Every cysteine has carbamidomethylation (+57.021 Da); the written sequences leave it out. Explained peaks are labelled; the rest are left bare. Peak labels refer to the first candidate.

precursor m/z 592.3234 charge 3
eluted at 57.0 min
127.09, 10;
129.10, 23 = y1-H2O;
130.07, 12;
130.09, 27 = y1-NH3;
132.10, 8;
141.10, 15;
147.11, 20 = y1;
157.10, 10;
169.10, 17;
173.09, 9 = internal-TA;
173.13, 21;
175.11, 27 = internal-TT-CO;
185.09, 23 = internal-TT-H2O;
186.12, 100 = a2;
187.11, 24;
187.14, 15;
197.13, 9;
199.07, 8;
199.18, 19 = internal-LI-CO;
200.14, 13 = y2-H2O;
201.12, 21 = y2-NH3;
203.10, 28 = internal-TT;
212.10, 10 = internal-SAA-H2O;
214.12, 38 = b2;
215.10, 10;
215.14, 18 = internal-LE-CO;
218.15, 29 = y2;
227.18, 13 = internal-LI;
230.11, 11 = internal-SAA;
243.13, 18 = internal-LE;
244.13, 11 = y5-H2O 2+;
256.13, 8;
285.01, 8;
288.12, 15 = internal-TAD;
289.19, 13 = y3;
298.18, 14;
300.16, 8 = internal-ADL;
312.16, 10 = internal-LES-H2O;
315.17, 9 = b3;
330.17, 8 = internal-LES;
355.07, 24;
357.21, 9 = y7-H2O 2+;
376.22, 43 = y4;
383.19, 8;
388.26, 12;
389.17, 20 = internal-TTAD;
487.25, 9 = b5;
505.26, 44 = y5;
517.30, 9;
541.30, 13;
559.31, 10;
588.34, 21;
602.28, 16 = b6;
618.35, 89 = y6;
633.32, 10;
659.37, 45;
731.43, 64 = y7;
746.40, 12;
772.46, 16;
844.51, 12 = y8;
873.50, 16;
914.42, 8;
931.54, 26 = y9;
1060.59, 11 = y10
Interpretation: NVTTADLESLIIESAAK - 99%
Modifications: none | Chemical formula: C76H131N19O29 | Intensity explained: 69% | Cleavages seen: 14 of 16

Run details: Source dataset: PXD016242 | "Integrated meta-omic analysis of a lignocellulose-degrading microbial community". Cells separated from substrate by centrifugation, bead-beating lysis, SDS-PAGE with each lane cut into 16 slices, in-gel trypsin digestion, C18 desalting; nanoLC-MS/MS on Q Exactive, 90 min gradient, data-dependent top-10, label-free quantification. Sample details: organism: SEM1b microbial consortium (Ruminiclostridium thermocellum, Coprothermobacter proteolyticus, Methanothermobacter thermautotrophicus and others); material: cells from culture; medium: spruce cellulose medium; time: 23 h. Proteolytic enzyme: trypsin. Instrument and fragmentation method: Q Exactive, HCD.